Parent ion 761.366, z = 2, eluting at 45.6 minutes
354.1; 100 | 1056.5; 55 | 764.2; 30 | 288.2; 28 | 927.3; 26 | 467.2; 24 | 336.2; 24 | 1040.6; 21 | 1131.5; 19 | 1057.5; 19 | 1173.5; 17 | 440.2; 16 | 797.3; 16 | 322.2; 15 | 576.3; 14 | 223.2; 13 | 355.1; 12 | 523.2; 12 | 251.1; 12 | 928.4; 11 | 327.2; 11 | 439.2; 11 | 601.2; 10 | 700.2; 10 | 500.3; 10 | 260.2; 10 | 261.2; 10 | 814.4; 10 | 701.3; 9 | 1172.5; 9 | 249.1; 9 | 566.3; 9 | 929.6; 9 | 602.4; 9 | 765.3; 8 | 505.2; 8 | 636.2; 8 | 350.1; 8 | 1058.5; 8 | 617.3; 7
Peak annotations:
  288.2 y2
  500.3 y4
  601.2 y5
  700.2 y6
  928.4 y8
  1057.5 y9
  1172.5 y10
  350.1 b2
  322.2 a2
  566.3 a4
  1058.5 y9 13C
Hits:
1. YWDEDIVTPDIR [high, 99%]
PTMs: none | Cleavages seen: 7 of 11 | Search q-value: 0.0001 | Precursor neutral mass: 1520.717 Da

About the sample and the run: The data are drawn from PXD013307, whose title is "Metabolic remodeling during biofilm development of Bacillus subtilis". Origin (species): Bacillus subtilis subsp. subtilis NCIB 3610 = ATCC 6051 = DSM 10. The sample: strain: NCIB 3610; material: pellicle biofilm cells; time: 32 h. The digestion used trypsin. The fragments were produced by HCD. MS2 resolution: low (0.5 m/z tolerance).